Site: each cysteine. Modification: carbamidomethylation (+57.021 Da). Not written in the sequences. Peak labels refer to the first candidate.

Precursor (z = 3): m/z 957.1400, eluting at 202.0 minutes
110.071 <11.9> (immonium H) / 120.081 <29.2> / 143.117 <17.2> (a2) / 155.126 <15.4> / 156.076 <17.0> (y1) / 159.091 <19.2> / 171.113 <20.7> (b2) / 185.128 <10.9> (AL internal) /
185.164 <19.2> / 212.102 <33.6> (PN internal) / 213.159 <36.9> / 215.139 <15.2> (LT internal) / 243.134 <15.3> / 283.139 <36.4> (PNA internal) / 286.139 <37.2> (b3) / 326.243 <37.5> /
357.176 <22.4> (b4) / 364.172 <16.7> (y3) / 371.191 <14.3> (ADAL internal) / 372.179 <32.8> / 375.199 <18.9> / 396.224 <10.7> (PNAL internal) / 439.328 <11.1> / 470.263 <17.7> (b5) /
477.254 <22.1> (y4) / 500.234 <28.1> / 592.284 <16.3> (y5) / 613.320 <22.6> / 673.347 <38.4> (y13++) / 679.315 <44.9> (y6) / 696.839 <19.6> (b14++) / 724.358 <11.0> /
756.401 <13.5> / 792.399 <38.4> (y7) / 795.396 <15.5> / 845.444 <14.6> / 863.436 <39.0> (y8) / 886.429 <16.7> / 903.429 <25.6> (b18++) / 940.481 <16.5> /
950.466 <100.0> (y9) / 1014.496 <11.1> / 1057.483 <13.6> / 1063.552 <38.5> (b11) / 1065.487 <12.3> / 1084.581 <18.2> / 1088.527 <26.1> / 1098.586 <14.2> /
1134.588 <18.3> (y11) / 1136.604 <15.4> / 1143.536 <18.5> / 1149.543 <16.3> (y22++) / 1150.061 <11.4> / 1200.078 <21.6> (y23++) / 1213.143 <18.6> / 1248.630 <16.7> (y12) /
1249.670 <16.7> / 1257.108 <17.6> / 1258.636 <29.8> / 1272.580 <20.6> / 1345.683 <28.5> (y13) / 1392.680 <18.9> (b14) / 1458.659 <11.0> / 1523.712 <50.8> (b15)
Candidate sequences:
1) VADALTNAVAHVDDMPNALSALSDLHAH via the M+1 peak 90%
Modified residues: none | Molecular formula: C122H194N36O42S | Backbone bonds with an ion: 19 of 27 | From protein: Hemoglobin subunit alpha (HBA1, P69905) | Organism: Homo sapiens | Residues whose order the peaks leave open: V1-A2, N7-H11, V12-D14, H26-A27

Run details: The specimen is from Homo sapiens. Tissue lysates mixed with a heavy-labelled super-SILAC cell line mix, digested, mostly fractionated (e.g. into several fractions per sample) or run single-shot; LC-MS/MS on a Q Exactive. These are HCD spectra.